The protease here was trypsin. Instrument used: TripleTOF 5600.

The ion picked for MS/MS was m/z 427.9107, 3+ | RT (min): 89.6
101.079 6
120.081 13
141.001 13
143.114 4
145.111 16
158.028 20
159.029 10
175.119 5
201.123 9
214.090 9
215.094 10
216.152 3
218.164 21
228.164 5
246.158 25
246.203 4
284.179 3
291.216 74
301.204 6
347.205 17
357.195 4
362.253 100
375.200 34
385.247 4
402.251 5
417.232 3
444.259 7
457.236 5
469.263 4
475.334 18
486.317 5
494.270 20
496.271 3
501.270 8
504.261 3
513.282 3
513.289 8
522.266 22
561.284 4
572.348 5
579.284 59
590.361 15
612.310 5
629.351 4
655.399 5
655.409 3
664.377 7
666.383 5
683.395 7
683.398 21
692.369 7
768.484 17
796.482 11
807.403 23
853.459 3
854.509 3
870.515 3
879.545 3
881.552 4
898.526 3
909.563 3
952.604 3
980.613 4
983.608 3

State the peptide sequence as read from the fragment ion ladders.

The precursor at m/z 427.9107 with charge 3+ has a neutral mass of 1280.710 Da.

For the y series, read from the C-terminus and start from water plus a proton (19.018):
y1 291.216: +272.198 = K(+144.10)
y2 362.253: +71.037 = A
y3 475.334: +113.081 = L/I
y4 590.361: +115.027 = D
MH+ - last y ion: 691.36 = a gap that this step does not resolve

b-ion series, N-terminus onward, starting at 1.007 (a proton):
b1 246.158: +245.151 = T with the terminal +144.10
b2 375.200: +129.042 = E
b3 522.266: +147.066 = F
b4 579.284: +57.018 = G
b5 692.369: +113.085 = L/I
b6 807.403: +115.034 = D
Last b ion to whole peptide (MH+, less water): 456.30 = a gap that this step does not resolve

The matched peptide reads (itraq4)-TEFGLDLAK(itraq4) and has a calculated mass of 1280.722 Da. Caveat: nothing in these steps tells L from I.

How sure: firm, 99%
Peak assignments: 120.081 -> immonium F, 218.164 -> a1, 246.158 -> b1, 291.216 -> y1, 347.205 -> a2, 357.195 -> b2-H2O, 362.253 -> y2, 375.200 -> b2, 475.334 -> y3, 494.270 -> a3, 504.261 -> b3-H2O, 522.266 -> b3, 561.284 -> b4-H2O, 572.348 -> y4-H2O, 579.284 -> b4, 590.361 -> y4, 664.377 -> a5, 692.369 -> b5, 807.403 -> b6